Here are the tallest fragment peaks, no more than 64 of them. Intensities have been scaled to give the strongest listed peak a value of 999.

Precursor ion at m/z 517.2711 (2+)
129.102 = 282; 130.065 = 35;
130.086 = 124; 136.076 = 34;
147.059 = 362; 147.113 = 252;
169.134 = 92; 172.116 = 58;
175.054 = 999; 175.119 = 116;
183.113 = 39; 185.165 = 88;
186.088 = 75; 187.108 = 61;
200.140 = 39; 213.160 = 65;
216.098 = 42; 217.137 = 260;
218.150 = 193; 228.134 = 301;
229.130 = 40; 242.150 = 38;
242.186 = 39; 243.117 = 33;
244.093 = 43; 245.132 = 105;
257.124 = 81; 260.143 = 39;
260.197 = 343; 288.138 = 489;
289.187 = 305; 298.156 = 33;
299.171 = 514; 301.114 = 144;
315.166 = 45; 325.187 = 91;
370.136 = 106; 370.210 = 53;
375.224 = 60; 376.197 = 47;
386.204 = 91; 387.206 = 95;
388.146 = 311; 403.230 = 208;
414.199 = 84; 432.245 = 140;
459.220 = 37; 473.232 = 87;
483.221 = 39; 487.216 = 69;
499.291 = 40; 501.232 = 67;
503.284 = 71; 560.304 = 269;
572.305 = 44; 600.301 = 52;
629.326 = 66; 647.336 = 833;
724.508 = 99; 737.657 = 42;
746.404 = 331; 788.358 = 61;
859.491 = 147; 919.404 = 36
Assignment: [Carbamyl]-MLVSGAGDIK (almost certain, 99%)
Monoisotopic mass: 1032.5274 Da | Matched intensity: 58% | Cleavages seen: 9 of 9 | Neutral mass: 1032.528 Da | Order not fixed by the main ion series: none
Annotated peaks:
  147.113 y1
  260.197 y2
  375.224 y3
  432.245 y4
  503.284 y5
  560.304 y6
  647.336 y7
  746.404 y8
  859.491 y9
  175.054 b1
  288.138 b2
  387.206 b3
  129.102 y1-H2O
  130.086 y1-NH3
  242.186 y2-H2O
  629.326 y7-H2O
  315.166 y7-H2O 2+
  147.059 a1
  260.143 a2
  185.165 int LV-CO
  186.088 int GAG
  187.108 int VS
  213.160 int LV
  216.098 int SGA
  244.093 int AGD
  301.114 int GAGD

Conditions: Sample species: Homo sapiens. Recorded for this sample: clinical group: histologically normal; time: adult; material: CD4+ T cells; extract: basic reversed-phase peptide fractionation; method: basic reversed-phase fractionation, LTQ Orbitrap Elite; fraction: 04. Protease used: trypsin. Fragmentation = HCD.